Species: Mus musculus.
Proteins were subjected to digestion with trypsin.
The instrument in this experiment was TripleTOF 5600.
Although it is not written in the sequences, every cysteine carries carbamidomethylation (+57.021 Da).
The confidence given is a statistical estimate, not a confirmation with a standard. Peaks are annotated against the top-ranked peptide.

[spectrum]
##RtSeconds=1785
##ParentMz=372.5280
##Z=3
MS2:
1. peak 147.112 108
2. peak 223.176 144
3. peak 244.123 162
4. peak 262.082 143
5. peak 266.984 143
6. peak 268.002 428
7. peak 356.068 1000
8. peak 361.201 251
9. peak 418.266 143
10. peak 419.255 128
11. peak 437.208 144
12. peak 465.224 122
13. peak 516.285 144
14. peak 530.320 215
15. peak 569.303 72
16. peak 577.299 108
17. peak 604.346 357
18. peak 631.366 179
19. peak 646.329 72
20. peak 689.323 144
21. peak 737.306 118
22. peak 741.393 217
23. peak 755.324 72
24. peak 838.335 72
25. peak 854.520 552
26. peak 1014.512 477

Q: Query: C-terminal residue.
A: K, that is, lysine.

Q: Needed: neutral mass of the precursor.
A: With 1.00728 as the proton mass, (m/z − 1.00728) × 3 = 1114.562 Da.

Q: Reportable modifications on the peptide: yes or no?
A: No, none.

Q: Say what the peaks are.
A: y1 (147.112); y4 (418.266); y5 (604.346); y6 (741.393); y8 (1014.512); b2 (262.082); b6 (755.324); b6-H2O (737.306)

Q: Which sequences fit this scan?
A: TCLHWGTLK (confidence 99%)

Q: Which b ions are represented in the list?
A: b2 and b6.

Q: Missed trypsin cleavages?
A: None were missed.

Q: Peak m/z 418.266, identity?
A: Ion: y4. m/z: 418.266. Corresponds to the last 4 residues (GTLK), charge 1+.